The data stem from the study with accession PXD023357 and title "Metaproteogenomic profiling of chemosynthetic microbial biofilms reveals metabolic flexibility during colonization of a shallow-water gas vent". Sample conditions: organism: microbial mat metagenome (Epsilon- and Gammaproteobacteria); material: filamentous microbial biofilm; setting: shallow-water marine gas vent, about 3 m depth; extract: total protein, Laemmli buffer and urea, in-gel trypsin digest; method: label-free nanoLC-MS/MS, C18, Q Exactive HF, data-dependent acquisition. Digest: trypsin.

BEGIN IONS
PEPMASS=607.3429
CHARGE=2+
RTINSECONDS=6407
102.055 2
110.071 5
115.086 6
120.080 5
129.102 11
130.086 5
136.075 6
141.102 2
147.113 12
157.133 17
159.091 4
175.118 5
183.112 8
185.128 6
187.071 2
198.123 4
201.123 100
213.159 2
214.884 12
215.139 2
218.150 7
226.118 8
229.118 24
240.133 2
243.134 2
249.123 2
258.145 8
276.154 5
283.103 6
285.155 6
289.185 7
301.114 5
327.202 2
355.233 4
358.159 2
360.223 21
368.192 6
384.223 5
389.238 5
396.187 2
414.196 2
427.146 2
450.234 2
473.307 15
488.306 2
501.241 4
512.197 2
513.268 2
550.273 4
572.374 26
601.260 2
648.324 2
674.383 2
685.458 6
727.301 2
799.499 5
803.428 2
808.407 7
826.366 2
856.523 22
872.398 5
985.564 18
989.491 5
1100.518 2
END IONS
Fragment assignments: none made
Top hit: not identified
Measured neutral mass: 1212.671 Da